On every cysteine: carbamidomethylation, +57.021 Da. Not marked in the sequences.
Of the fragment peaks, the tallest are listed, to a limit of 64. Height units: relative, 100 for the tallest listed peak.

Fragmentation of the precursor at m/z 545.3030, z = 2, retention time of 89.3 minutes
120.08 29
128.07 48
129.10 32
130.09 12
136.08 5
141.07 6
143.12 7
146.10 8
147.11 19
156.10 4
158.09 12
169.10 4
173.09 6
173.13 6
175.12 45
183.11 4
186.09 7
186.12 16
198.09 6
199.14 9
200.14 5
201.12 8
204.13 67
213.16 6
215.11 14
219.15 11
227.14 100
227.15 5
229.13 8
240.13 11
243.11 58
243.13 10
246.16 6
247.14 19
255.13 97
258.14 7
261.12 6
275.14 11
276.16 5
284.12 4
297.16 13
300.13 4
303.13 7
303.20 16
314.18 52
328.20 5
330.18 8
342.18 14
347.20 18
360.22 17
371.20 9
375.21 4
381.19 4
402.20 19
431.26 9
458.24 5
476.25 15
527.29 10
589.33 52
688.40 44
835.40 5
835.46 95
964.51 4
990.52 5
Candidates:
#1 [Delta:H(2)C(2)]-VEFVIETAR | 85%
Mods: an acetaldehyde adduct on the N-terminus
Calculated mass: 1088.5866 Da
Mass error: +4.4 ppm
Bond coverage: 8 of 8
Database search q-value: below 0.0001
Protein's organism: Homo sapiens
Residues the ladder does not order: none
Annotation:
- 120.08: Imm-F
- 158.09: y1-NH3
- 173.09: internal TA
- 175.12: y1
- 213.16: internal VI
- 219.15: internal FV-CO
- 227.14: a2
- 229.13: y2-NH3
- 243.13: internal IE
- 246.16: y2
- 247.14: internal FV
- 255.13: b2
- 330.18: y3-NH3
- 347.20: y3
- 402.20: b3
- 458.24: y4-H2O
- 476.25: y4
- 589.33: y5
- 688.40: y6
- 835.46: y7
- 964.51: y8

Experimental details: Sample: Homo sapiens. Conditions of this sample: strain: OCI-AML5; material: cells. Proteolytic enzyme: trypsin. The instrument in this experiment was Q Exactive HF; ions were fragmented by HCD.